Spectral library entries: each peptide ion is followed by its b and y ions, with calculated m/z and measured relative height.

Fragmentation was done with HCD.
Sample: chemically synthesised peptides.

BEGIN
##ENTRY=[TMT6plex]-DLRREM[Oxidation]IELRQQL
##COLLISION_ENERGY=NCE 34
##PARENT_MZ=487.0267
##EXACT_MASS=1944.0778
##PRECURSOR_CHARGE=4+
#m/z,relative abundance %,Ion
132.102,3,y1
345.197,100,b1
430.234,2,b8^3+
467.929,1,b9^3+
496.609,23,y11^3+
519.963,2,b10^3+
534.303,79,y12^3+
544.320,2,y4
657.404,4,y5
786.447,3,y6
899.526,2,b5
END

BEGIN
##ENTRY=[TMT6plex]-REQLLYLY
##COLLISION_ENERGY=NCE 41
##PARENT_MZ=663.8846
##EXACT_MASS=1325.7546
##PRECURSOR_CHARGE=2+
#m/z,relative abundance %,Ion
182.081,25,y1
295.165,14,y2
378.732,69,b4^2+
386.271,14,b1
435.274,100,b5^2+
515.314,21,b2
516.806,33,b6^2+
573.348,4,b7^2+
643.372,30,b3
756.457,65,b4
869.541,61,b5
1032.604,20,b6
END

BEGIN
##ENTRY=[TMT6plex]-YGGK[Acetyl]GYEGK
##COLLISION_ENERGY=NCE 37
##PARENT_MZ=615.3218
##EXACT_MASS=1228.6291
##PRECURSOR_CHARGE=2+
#m/z,relative abundance %,Ion
147.113,26,y1
204.134,90,y2
333.177,22,y3
339.195,8,b4^2+
367.705,22,b5^2+
393.234,14,b1
450.255,8,b2
496.240,7,y4
507.276,11,b3
553.262,9,y5
677.382,40,b4
734.403,100,b5
837.410,8,y8
897.467,40,b6
1026.509,38,b7
1083.531,11,b8
END

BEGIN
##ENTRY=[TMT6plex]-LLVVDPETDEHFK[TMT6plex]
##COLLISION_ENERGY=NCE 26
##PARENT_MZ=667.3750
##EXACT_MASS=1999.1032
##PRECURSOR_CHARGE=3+
#m/z,relative abundance %,Ion
330.705,16,y3^2+
343.254,4,b1
376.276,13,y1
395.226,12,y4^2+
452.740,4,y5^2+
456.338,3,b2
503.264,14,y6^2+
523.344,23,y2
555.407,6,b3
616.311,100,y8^2+
654.475,6,b4
660.403,10,y3
673.825,3,y9^2+
723.359,3,y10^2+
739.390,14,b11^2+
769.502,60,b5
772.893,2,y11^2+
789.446,3,y4
812.925,5,b12^2+
829.435,3,y12^2+
904.473,3,y5
995.597,5,b7
1005.520,2,y6
1211.672,5,b9
1231.616,1,y8
1340.715,5,b10
END

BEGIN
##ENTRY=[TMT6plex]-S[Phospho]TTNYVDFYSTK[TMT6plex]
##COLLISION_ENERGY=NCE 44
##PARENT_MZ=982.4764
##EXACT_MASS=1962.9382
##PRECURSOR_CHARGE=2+
#m/z,relative abundance %,Ion
376.276,100,y1
397.169,26,b1
477.323,53,y2
564.355,63,y3
713.307,4,b4
727.419,25,y4
874.487,24,y5
989.514,11,y6
1088.583,3,y7
END

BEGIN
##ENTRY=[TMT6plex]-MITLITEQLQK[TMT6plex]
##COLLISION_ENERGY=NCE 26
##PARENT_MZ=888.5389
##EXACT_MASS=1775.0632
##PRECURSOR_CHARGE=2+
#m/z,relative abundance %,Ion
361.211,56,b1
376.276,58,y1
474.295,71,b2
504.334,47,y2
575.342,53,b3
617.418,33,y3
688.427,74,b4
708.437,3,y10^2+
745.477,40,y4
801.511,97,b5
874.520,38,y5
902.558,27,b6
975.567,100,y6
1031.601,27,b7
1088.651,59,y7
1159.659,30,b8
1201.735,33,y8
1272.744,26,b9
1302.783,68,y9
1400.802,21,b10
1415.867,40,y10
END

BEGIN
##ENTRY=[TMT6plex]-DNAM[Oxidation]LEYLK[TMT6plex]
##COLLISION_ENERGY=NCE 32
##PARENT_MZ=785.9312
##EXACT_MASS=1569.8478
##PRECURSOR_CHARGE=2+
#m/z,relative abundance %,Ion
345.197,62,b1
376.276,100,y1
459.240,41,b2
489.360,45,y2
530.277,52,b3
652.423,70,y3
677.313,25,b4
781.466,51,y4
790.397,13,b5
894.550,43,y5
919.439,27,b6
1041.585,5,y6
1082.503,19,b7
1112.622,5,y7
1195.587,16,b8
1226.665,10,y8
END

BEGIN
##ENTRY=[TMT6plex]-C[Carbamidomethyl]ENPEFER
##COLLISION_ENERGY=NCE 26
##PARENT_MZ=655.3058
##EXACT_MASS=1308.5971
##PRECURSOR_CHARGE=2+
#m/z,relative abundance %,Ion
175.119,90,y1
304.162,4,y2
390.201,21,b1
451.230,69,y3
519.243,48,b2
633.286,71,b3
677.325,27,y5
730.339,4,b4
791.368,43,y6
859.382,100,b5
920.411,21,y7
1006.450,30,b6
1135.493,74,b7
END

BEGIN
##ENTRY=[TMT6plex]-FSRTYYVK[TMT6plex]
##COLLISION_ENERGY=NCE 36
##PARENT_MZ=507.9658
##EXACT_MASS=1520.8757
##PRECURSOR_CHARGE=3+
#m/z,relative abundance %,Ion
238.176,3,y2^2+
310.690,27,b3^2+
361.213,6,b4^2+
376.276,100,y1
377.239,8,b1
442.745,5,b5^2+
464.271,9,b2
475.344,93,y2
524.277,14,b6^2+
529.813,1,y6^2+
573.329,9,y7^2+
573.811,17,b7^2+
620.372,3,b3
638.407,60,y3
801.471,22,y4
902.518,19,y5
1047.546,6,b6
1146.615,6,b7
END